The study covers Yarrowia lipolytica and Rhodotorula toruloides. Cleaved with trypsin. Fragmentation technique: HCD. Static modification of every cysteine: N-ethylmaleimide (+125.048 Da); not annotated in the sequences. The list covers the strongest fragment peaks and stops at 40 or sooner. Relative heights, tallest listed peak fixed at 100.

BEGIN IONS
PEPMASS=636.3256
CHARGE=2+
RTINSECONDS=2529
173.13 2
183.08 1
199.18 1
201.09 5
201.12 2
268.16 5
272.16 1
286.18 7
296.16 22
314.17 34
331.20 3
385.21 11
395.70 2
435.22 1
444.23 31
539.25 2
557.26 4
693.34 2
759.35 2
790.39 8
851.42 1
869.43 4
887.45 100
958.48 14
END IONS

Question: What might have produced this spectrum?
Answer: (+42.01)-ASLAPPSSSTPSK
Est. probability: 99%

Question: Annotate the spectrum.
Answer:
* 887.45 = y9
* 314.17 = b3
* 444.23 = y9²⁺
* 296.16 = b3-H2O
* 958.48 = y10
* 385.21 = b4
* 790.39 = y8
* 286.18 = a3
* 201.09 = b2
* 869.43 = y9-H2O
* 557.26 = int(PPSSST)
* 331.20 = y3
* 395.70 = y8²⁺
* 173.13 = int(SL-CO)
* 693.34 = y7
* 201.12 = int(SL)
* 272.16 = int(SLA)
* 183.08 = b2-H2O
* 435.22 = y9-H2O²⁺

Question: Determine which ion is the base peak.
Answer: Assignment for m/z 887.45: y9, i.e. the last 9 residues (PPSSSTPSK), charge 1+.

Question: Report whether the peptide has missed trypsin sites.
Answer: Count: 0.